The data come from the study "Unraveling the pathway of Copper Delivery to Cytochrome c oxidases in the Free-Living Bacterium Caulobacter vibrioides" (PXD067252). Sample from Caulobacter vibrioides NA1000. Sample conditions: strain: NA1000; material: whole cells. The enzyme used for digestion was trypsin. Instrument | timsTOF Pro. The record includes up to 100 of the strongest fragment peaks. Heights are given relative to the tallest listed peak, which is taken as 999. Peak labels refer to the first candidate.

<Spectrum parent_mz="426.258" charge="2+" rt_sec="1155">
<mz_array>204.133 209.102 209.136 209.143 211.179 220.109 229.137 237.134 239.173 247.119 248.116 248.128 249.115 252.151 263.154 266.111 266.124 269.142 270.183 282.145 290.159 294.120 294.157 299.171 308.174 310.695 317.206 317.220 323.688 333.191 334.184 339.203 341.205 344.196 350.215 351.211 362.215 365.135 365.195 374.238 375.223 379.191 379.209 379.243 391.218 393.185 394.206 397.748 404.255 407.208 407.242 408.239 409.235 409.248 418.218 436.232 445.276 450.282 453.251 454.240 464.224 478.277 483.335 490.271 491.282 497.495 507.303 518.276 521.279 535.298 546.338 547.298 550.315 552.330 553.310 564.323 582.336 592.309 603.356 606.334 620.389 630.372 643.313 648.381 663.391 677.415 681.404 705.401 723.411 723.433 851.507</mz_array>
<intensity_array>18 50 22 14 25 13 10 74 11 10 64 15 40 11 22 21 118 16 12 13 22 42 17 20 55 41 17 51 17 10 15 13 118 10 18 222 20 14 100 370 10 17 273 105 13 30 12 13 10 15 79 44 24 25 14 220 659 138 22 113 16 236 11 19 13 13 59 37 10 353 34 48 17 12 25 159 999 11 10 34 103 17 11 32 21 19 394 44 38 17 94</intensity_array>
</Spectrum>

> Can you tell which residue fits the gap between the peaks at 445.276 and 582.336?
They sit 137.060 apart, and that matches histidine (H) (residue mass 137.059).

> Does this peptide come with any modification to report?
No, none.

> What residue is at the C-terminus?
Lysine, written K.

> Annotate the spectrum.
204.133 y2, 209.102 internal-HA, 237.134 internal-VH, 266.124 internal-HAG, 270.183 b3, 299.171 internal-AGIG, 308.174 internal-VHA, 317.220 y3, 341.205 y7(2+), 344.196 b8-18(2+), 365.195 internal-VHAG, 374.238 y4, 379.209 internal-HAGI, 379.243 a4, 397.748 y8(2+), 407.242 b4, 445.276 y5, 450.282 a5, 478.277 b5, 507.303 a6, 535.298 b6, 582.336 y6, 620.389 a7, 630.372 b7-18, 648.381 b7, 681.404 y7, 705.401 b8, 851.507 parent

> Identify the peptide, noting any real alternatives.
GIVHAGIGK, probability 99%